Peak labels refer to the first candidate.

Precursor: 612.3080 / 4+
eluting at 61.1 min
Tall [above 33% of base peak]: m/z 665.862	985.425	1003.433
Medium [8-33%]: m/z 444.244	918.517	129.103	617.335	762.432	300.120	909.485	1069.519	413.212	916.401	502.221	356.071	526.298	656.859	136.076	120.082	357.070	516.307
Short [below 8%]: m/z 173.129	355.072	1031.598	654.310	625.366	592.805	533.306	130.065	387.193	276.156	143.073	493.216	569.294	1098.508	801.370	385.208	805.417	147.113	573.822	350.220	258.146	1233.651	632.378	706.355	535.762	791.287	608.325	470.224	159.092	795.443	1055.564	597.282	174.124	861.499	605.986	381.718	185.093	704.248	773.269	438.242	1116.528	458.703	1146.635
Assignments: y12^2+ (665.862); b9-18 (985.425); b9 (1003.433); y12^3+ (444.244); y8 (918.517); y1-18 (129.103); y11^2+ (617.335); y6 (762.432); PSD internal (300.120); y3 (413.212); b8 (916.401); b9^2+ (502.221); y4 (526.298); y12-18^2+ (656.859); imm(F) (120.082); y9^2+ (516.307); y9 (1031.598); b6 (654.310); y5 (625.366); y2-17^2+ (130.065); y2 (276.156); b9-18^2+ (493.216); PSDLGV internal (569.294); b10-18 (1098.508); b7 (801.370); SIPS internal (385.208); y1 (147.113); y10^2+ (573.822); b3 (350.220); y2-18 (258.146); y11 (1233.651); y11-18^2+ (608.325); PSDLG internal (470.224); b5 (597.282); y7 (861.499); y6^2+ (381.718); PS internal (185.093); b10 (1116.528); b8^2+ (458.703); y10 (1146.635)
Putative peptide: IVHSC[+57.0215]GFDSIPSDLGVHVLHEK (prob. 0.99)
Error: -3.3 ppm | Observed mass: 2445.203 Da

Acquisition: For digestion, trypsin was used. Tandem mass spectra were obtained on Q Exactive by means of HCD fragmentation.